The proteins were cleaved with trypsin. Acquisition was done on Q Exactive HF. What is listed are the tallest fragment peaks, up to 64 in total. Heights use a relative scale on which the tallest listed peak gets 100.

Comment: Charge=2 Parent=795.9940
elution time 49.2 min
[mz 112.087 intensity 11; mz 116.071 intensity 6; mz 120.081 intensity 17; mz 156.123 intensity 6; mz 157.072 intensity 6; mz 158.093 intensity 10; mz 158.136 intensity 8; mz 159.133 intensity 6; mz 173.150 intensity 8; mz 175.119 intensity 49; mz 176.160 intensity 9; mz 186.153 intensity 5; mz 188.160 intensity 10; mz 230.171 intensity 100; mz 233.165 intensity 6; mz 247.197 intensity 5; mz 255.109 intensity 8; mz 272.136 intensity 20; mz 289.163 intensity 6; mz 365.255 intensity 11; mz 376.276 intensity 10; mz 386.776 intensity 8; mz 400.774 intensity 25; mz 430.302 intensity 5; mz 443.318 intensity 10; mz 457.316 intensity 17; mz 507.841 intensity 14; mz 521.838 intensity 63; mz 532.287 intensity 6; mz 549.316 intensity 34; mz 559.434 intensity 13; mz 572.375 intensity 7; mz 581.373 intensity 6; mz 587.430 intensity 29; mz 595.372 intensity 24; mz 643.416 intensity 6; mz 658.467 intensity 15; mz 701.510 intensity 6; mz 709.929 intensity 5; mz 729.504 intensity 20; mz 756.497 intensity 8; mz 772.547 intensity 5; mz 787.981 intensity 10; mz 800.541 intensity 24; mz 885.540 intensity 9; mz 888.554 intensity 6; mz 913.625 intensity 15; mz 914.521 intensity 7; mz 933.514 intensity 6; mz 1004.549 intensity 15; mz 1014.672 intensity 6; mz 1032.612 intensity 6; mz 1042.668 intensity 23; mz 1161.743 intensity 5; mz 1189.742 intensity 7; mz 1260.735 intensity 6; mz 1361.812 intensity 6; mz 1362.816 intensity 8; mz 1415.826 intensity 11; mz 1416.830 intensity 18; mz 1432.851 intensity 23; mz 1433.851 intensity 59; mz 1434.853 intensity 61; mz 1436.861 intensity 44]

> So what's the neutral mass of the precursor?
The expression (m/z − 1.00728) × 2 evaluates to 1589.973 Da.

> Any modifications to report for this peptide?
Yes, it bears a TMT 6/10/11-plex tag on the N-terminus and a TMT 6/10/11-plex tag on K1.

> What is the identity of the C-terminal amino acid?
Arginine [R].

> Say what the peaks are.
- y1 +R, 175.119
- y2 +N, 289.163
- y4 +FL, 549.316
- y8, 933.514
- y9 +A, 1004.549
- b1 +(tmt)-K(tmt), 587.430
- b2 +A, 658.467
- b3 +A, 729.504
- b4 +A, 800.541
- b5 +L, 913.625
- b5++, 457.316
- b6 +E, 1042.668
- b6++, 521.838
- b7 +F, 1189.742
- b7++, 595.372
- y1-NH3, 158.093
- y2-NH3, 272.136
- y4-NH3, 532.287
- a1, 559.434
- a3, 701.510
- a4, 772.547
- a6, 1014.672
- a7, 1161.743
- immonium R-NH3, 112.087
- immonium F, 120.081
- cleaved tag, 230.171

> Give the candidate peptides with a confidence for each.
  (tmt)-K(tmt)AAALEFLNR [0.99]

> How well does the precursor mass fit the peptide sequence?
The deviation from the calculated m/z of 795.9902 is +4.7 ppm.

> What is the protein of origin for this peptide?
Stress-induced-phosphoprotein 1 (Stip1, Q60864), residues 78 to 87.

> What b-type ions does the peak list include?
b1, b2, b3, b4, b5, b6 and b7.

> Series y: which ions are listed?
y1, y2, y4, y8 and y9.